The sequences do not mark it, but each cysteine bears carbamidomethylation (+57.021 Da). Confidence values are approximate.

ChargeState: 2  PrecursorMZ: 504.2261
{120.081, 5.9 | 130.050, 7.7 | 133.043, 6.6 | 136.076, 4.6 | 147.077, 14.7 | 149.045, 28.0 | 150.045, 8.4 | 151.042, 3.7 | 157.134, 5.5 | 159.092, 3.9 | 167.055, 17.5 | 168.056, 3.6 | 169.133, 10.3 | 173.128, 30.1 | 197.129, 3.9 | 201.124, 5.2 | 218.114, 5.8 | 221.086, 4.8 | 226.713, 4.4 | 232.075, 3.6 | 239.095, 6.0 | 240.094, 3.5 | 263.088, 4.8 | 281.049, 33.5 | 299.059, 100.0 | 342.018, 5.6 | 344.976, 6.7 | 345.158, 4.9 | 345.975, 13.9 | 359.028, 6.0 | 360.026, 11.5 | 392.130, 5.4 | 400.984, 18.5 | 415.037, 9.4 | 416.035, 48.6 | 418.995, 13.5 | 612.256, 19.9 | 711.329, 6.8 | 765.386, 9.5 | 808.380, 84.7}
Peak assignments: 147.08 (y1 +Q) | 218.11 (y2 +A) | 345.16 (b3 +ALC) | 130.05 (y1-17) | 157.13 (a2) | 133.04 (C(cam) immonium) | 159.09 (W immonium)
Interpretation: ALCWVCAQ [uncertain]

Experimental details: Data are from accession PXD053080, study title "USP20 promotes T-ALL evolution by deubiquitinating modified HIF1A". Sample source (organism): Homo sapiens. Sample details: material: cell lysate immunoprecipitate; genotype: USP20-Flag overexpression; treatment: anti-Flag (USP20-Flag) pull-down. The digestion used trypsin. Measurements were performed with Orbitrap Exploris 480 as the instrument. Peaks come from MaxQuant's processed lists, in which most multiply charged fragments are given as 1+.